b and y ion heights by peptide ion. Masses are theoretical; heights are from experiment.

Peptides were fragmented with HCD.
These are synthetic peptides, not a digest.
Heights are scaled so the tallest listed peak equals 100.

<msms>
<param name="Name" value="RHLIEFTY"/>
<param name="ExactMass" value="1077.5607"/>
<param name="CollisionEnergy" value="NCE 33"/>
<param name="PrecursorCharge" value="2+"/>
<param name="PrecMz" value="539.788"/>
<MZ>182.081 260.671 283.129 294.167 325.193 398.727 407.251 430.197 449.251 520.335 649.378 796.446 897.494</MZ>
<rel>55 7 38 9 33 12 25 2 7 35 100 42 15</rel>
<annotation>"y1" "b4^2" "y2" "b2" "b5^2" "b6^2" "b3" "y3" "b7^2" "b4" "b5" "b6" "b7"</annotation>
</msms>

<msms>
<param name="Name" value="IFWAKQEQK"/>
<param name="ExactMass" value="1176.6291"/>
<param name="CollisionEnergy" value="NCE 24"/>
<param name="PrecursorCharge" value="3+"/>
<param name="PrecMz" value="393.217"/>
<MZ>147.113 261.160 275.171 330.687 366.206 404.214 459.246 532.273 532.780 660.367 731.405 917.484</MZ>
<rel>5 8 5 2 9 2 74 8 100 13 35 2</rel>
<annotation>"y1" "b2" "y2" "y5^2" "y6^2" "y3" "y7^2" "y4" "y8^2" "y5" "y6" "y7"</annotation>
</msms>

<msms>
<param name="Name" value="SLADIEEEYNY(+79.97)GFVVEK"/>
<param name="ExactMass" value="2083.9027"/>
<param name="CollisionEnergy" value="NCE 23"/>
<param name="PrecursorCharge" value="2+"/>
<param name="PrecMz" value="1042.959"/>
<MZ>201.123 276.155 375.224 387.187 474.292 500.271 629.314 678.382 758.357 887.399 921.412 942.901 1035.455 1198.518 1327.561 1407.535 1456.603 1585.646 1813.757</MZ>
<rel>13 38 54 53 30 39 16 40 11 15 38 18 50 100 49 13 48 41 11</rel>
<annotation>"b2" "y2" "y3" "b4" "y4" "b5" "b6" "y6" "b7" "b8" "y7" "y15^2" "y8" "y9" "y10" "b11" "y11" "y12" "y14"</annotation>
</msms>

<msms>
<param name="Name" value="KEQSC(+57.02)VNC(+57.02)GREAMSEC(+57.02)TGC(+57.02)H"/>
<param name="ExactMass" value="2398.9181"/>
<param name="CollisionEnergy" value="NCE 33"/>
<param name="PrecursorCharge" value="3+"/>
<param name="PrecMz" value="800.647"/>
<MZ>156.077 187.068 258.145 316.107 373.129 386.203 474.177 633.266 634.207 697.766 710.309 732.334 763.250 775.829 777.781 819.345 834.803 850.282 883.866 884.337 963.882 981.322 1007.868 1042.916 1071.898 1122.932 1136.419</MZ>
<rel>100 4 4 16 15 4 10 3 7 3 4 2 3 3 3 3 10 9 3 8 3 3 12 3 9 4 10</rel>
<annotation>"y1" "y3^2" "b2" "y2" "y3" "b3" "y4" "b5" "y5" "y12^2" "b12^2" "b6" "y6" "b13^2" "y13^2" "b14^2" "y14^2" "y7" "b15^2" "y15^2" "b16^2" "y8" "y17^2" "b18^2" "y18^2" "b19^2" "y19^2"</annotation>
</msms>

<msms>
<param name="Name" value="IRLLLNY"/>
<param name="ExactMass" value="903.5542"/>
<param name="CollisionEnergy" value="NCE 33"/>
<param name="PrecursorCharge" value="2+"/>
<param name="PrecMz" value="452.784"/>
<MZ>182.081 248.684 270.192 296.124 383.277 496.361 609.445 723.488 791.477</MZ>
<rel>50 2 12 9 18 100 65 77 1</rel>
<annotation>"y1" "b4^2" "b2" "y2" "b3" "b4" "b5" "b6" "y6"</annotation>
</msms>

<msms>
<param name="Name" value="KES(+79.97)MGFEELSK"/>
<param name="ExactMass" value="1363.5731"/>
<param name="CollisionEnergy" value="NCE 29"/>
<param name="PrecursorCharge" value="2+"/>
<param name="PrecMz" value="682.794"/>
<MZ>147.113 234.145 258.145 347.229 425.143 476.271 605.314 752.383 809.404 889.316 940.444 1018.359 1107.443 1131.443 1218.475 1236.485</MZ>
<rel>43 100 62 41 6 23 22 12 49 14 48 32 27 26 12 10</rel>
<annotation>"y1" "y2" "b2" "y3" "b3" "y4" "y5" "y6" "y7" "b7" "y8" "b8" "y9" "b9" "b10" "y10"</annotation>
</msms>

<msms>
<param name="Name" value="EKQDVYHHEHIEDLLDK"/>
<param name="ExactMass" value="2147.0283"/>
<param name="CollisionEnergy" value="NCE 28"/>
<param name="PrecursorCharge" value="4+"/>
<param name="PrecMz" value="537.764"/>
<MZ>147.113 262.140 375.224 416.879 423.234 462.565 488.308 501.230 516.920 549.942 554.250 556.285 588.285 603.335 624.815 630.971 652.294 673.669 693.344 732.377 774.876 830.871 845.461 887.413</MZ>
<rel>55 36 18 9 36 27 27 27 18 45 18 9 45 55 64 36 45 9 55 100 27 18 18 18</rel>
<annotation>"y1" "y2" "y3" "y10^3" "y7^2" "y11^3" "y4" "b4" "y12^3" "y13^3" "b13^3" "y9^2" "y14^3" "y5" "y10^2" "y15^3" "b10^2" "y16^3" "y11^2" "y6" "y12^2" "b13^2" "y7" "b14^2"</annotation>
</msms>

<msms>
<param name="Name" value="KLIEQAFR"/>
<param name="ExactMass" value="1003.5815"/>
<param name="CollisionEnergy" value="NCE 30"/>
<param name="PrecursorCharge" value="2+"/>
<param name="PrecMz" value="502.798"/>
<MZ>175.119 242.186 322.187 355.270 382.208 393.224 484.313 521.283 650.326 683.409 763.410 830.477 876.494</MZ>
<rel>10 16 4 11 1 8 3 24 46 2 100 2 59</rel>
<annotation>"y1" "b2" "y2" "b3" "y6^2" "y3" "b4" "y4" "y5" "b6" "y6" "b7" "y7"</annotation>
</msms>

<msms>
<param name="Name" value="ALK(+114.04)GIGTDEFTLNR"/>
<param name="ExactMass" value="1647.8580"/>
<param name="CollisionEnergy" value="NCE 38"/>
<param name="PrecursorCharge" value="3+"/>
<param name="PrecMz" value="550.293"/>
<MZ>175.119 185.128 252.150 289.162 378.224 402.246 427.266 484.288 503.294 597.372 650.362 654.393 755.441 779.405 870.468 894.432 995.479 999.511 1052.501 1165.585 1222.606</MZ>
<rel>19 8 2 24 1 45 21 7 100 9 70 4 1 24 3 17 4 4 11 2 4</rel>
<annotation>"y1" "b2" "y4^2" "y2" "b7^2" "y3" "b3" "b4" "y4" "b5" "y5" "b6" "b7" "y6" "b8" "y7" "y8" "b9" "y9" "y10" "y11"</annotation>
</msms>

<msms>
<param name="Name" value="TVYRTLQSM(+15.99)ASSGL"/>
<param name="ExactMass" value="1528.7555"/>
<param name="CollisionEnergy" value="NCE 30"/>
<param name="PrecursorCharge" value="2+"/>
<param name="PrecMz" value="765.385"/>
<MZ>132.102 189.123 201.123 276.155 363.187 364.187 431.743 434.225 475.259 520.288 548.776 581.260 584.295 621.336 627.811 665.327 668.292 671.327 699.838 734.420 796.351 862.478 949.510 1096.546 1166.583 1167.583 1254.615 1329.647 1341.647 1398.668</MZ>
<rel>21 42 34 38 19 4 6 14 15 19 22 6 21 12 8 2 12 2 3 41 4 100 26 30 4 43 30 12 6 6</rel>
<annotation>"y1" "y2" "b2" "y3" "y4" "b3" "b7^2" "y5" "b8^2" "b4" "b9^2" "y6" "b10^2" "b5" "b11^2" "y12^2" "y7" "b12^2" "b13^2" "b6" "y8" "b7" "b8" "b9" "y11" "b10" "b11" "y12" "b12" "b13"</annotation>
</msms>

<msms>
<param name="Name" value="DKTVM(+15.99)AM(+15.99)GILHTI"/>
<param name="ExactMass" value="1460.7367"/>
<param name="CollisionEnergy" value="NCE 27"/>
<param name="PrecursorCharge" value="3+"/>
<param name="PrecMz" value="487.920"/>
<MZ>132.102 233.150 244.129 296.144 331.663 345.177 370.208 400.720 405.180 433.691 436.239 444.245 483.293 509.757 559.291 591.281 596.377 609.815 615.305 653.398 662.318 800.433 809.353 866.375 871.471 1018.506 1092.543</MZ>
<rel>43 17 18 36 26 11 24 20 19 7 18 30 46 26 10 29 11 12 8 100 65 18 4 13 17 6 4</rel>
<annotation>"y1" "y2" "b2" "b5^2" "b6^2" "b3" "y3" "y7^2" "b7^2" "b8^2" "y8^2" "b4" "y4" "y9^2" "y10^2" "b5" "y5" "y11^2" "b11^2" "y6" "b6" "y7" "b7" "b8" "y8" "y9" "b10"</annotation>
</msms>

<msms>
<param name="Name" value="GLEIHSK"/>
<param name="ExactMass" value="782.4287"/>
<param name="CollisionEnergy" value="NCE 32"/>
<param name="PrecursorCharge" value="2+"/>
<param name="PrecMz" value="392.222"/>
<MZ>147.113 171.113 234.145 300.155 307.169 363.711 371.204 484.288 550.298 613.330 637.330</MZ>
<rel>14 50 35 7 1 9 75 43 1 100 1</rel>
<annotation>"y1" "b2" "y2" "b3" "y5^2" "y6^2" "y3" "y4" "b5" "y5" "b6"</annotation>
</msms>

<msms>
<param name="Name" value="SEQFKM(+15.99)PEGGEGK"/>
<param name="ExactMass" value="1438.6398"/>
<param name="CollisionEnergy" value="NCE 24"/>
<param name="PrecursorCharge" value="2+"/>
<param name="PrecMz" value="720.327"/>
<MZ>147.113 204.134 217.082 345.140 447.220 492.209 612.290 620.304 673.315 767.339 820.351 948.445 993.435 1095.514 1236.520</MZ>
<rel>12 45 18 48 34 38 52 27 100 41 68 34 23 37 29</rel>
<annotation>"y1" "y2" "b2" "b3" "y5" "b4" "y11^2" "b5" "y7" "b6" "y8" "y9" "b8" "y10" "b11"</annotation>
</msms>

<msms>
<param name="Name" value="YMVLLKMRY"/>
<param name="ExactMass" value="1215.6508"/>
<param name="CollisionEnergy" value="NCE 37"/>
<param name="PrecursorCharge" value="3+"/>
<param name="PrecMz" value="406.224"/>
<MZ>182.081 295.111 299.163 338.182 355.705 394.180 412.247 461.781 469.223 597.318 710.402 823.486 922.554</MZ>
<rel>3 21 6 13 13 4 17 6 61 100 94 69 11</rel>
<annotation>"y1" "b2" "y4^2" "y2" "y5^2" "b3" "y6^2" "y7^2" "y3" "y4" "y5" "y6" "y7"</annotation>
</msms>